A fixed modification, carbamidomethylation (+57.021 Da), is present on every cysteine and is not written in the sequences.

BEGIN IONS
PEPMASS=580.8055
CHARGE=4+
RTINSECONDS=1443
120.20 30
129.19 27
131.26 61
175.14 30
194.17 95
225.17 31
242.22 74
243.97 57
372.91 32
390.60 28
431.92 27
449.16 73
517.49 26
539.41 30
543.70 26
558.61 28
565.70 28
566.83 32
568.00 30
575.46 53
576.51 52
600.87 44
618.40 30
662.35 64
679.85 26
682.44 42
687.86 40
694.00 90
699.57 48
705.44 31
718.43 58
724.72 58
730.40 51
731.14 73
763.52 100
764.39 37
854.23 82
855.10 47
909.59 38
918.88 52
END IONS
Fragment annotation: y5 at 575.46; y6 +S at 662.35; y7 +T at 763.52; y8^2 +V at 431.92; y11^2 +GGT at 539.41; y13^2 +TG at 618.40; y14^2 +K at 682.44; y17^2 +TEL at 854.23; y18^2 +E at 918.88; y20^3 +NE at 694.00; b2 +LQ at 242.22; b9^2 at 543.70; y1-H2O at 129.19; y7 iso1 at 764.39
Suggested sequence: LQNEETELKTGGGTVTSAQTKK
Confidence in the match: near certain, 99%
Monoisotopic mass: 2319.1918 Da
Mass error: +0.5 ppm
Share of listed intensity explained: 39%
Bond coverage: 10 of 21
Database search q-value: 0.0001
Protein match: RNA polymerase sigma factor RpoD (rpoD, A0A2N9AYB8)
Residues: 276-297
Taxon: Methylorubrum extorquens

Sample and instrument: The specimen is from Methylorubrum extorquens PA1. The sample: strain: PA1; material: bacterial cells. Digest: trypsin. Fragmentation by HCD; spectra measured on Orbitrap Fusion. Expect fragment mass errors of up to 0.5 m/z.